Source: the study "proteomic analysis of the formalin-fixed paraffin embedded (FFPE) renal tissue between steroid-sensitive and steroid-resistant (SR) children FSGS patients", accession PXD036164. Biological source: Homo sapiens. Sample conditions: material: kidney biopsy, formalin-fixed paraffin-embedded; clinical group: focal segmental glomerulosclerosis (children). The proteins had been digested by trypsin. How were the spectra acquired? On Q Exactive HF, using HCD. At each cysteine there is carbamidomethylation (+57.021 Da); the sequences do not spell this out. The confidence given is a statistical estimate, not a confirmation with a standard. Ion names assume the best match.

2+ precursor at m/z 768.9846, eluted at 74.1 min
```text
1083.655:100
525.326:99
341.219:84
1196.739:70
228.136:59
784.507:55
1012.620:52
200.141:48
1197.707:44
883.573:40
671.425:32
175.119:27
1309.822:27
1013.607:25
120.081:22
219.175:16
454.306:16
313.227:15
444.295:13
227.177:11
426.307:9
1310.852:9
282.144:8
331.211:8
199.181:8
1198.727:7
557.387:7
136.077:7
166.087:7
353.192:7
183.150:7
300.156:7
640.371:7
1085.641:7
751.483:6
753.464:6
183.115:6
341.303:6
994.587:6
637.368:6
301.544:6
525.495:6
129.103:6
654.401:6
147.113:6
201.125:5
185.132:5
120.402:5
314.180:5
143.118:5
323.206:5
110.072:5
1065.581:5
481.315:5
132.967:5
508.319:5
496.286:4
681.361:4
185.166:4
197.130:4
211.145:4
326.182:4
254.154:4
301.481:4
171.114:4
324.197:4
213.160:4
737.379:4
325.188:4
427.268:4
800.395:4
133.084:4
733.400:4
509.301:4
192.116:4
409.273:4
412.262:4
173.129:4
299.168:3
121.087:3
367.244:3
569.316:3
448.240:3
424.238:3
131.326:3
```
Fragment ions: y_1 +R 175.119 | y_2 +K(+27.99) 331.211 | y_3 +I 444.295 | y_4 +I 557.387 | y_5 +N 671.425 | y_6 +I 784.507 | y_7 +V 883.573 | y_8 +E 1012.620 | y_9 +A 1083.655 | y_10 +L 1196.739 | y_11 +L 1309.822 | b_2 +NL 228.136 | b_3 +L 341.219 | b_4 +L 454.306 | b_7 +AEV 753.464 | y_2-NH3 314.180 | y_3-NH3 427.268 | y_5-NH3 654.401 | b_3-H2O 323.206 | b_3-NH3 324.197 | b_5-NH3 508.319 | a_2 200.141 | a_3 313.227 | a_4 426.307 | internal VI-CO 185.166 | internal LL-CO 199.181 | internal VI 213.160 | internal LL 227.177 | internal AEV-H2O 282.144 | internal AEV 300.156
Rank 1: NLLLAEVINIIK(+27.99)R
Probability: 0.90
Formula: C70H125N19O19; Precursor error: +9.6 ppm; Explained intensity: 62%; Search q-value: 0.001; Protein: 4-aminobutyrate aminotransferase, mitochondrial (ABAT, P80404); Species: Homo sapiens; Measured neutral mass: 1535.955 Da